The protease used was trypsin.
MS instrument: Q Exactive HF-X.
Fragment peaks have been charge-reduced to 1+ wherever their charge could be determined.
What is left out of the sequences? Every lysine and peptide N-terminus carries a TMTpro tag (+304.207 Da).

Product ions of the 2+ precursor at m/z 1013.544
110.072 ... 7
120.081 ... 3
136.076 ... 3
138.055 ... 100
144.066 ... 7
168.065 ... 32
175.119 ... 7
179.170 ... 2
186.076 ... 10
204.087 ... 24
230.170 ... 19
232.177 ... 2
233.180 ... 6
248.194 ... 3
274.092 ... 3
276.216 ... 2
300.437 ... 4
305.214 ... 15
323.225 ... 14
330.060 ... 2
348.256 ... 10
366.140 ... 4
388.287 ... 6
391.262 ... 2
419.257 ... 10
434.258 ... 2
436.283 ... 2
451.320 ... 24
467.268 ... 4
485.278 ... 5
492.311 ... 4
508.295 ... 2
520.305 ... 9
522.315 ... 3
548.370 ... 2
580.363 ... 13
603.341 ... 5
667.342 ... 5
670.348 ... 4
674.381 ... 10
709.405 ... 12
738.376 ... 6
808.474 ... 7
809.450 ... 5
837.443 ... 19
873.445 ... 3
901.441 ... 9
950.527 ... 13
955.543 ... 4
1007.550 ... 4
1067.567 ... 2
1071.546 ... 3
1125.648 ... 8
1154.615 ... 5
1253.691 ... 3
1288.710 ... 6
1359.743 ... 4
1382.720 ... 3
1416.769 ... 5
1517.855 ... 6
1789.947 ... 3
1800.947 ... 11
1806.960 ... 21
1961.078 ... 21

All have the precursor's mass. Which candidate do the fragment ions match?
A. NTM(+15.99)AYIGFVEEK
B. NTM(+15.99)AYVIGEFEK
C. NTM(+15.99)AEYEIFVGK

Chosen: A (NTM(+15.99)AYIGFVEEK). b and y ions matched in the spectrum: 14 for A, 10 for B and 7 for C.

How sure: secure
Interpreted peaks: y1 at 451.320 | y2 at 580.363 | y3 at 709.405 | y4 at 808.474 | y5 at 955.543 | y7 at 1125.648 | y8 at 1288.710 | y9 at 1359.743 | b1 at 419.257 | b2 at 520.305 | b3 at 667.342 | b4 at 738.376 | b5 at 901.441 | b7 at 1071.546 | b3-CH4SO at 603.341 | b4-CH4SO at 674.381 | b5-CH4SO at 837.443 | b6-CH4SO at 950.527 | b7-CH4SO at 1007.550 | b8-CH4SO at 1154.615 | b9-CH4SO at 1253.691 | b10-CH4SO at 1382.720 | a1 at 391.262 | a2 at 492.311 | a5 at 873.445 | F immonium at 120.081 | Y immonium at 136.076 | whole tag at 305.214